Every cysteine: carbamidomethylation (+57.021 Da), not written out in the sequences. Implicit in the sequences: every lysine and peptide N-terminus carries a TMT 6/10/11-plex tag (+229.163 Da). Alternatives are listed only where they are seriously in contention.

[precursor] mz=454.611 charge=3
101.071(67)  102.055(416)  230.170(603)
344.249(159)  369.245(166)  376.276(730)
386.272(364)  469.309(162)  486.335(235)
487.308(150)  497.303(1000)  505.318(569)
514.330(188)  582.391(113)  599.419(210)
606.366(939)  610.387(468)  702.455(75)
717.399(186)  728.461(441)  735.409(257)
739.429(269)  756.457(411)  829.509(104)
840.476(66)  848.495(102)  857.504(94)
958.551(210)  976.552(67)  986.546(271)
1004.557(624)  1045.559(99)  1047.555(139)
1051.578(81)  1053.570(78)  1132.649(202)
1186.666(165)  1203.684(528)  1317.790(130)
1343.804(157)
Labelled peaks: 376.276 is y1+, 505.318 is y2+, 606.366 is y3+, 735.409 is y4+, 848.495 is y5+, 976.552 is y6+, 386.272 is b1+, 514.330 is b2+, 756.457 is b4+, 857.504 is b5+, 986.546 is b6+, 487.308 is y2-H2O+, 717.399 is y4-H2O+, 497.303 is b2-NH3+, 610.387 is b3-NH3+, 739.429 is b4-NH3+, 840.476 is b5-NH3+, 486.335 is a2+, 599.419 is a3+, 728.461 is a4+, 829.509 is a5+, 958.551 is a6+, 101.071 is immonium Q, 102.055 is immonium E, 230.170 is intact tag
Leading candidate: RQLETEK, 99%
Modifications: only the fixed ones
Cleavages seen: 6 of 6
Source protein: Small ribosomal subunit protein bS1 (rpsA, Q99U14)
Observed mass: 1360.811 Da
Residues the ladder does not order: none

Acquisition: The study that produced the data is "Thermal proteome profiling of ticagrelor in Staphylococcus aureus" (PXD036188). Biological source: Staphylococcus aureus. Experimental condition: tmt mix: ticagrelor doses and temperatures (2D thermal proteome profiling). Enzymatic digestion was performed using trypsin. Recorded on Q Exactive.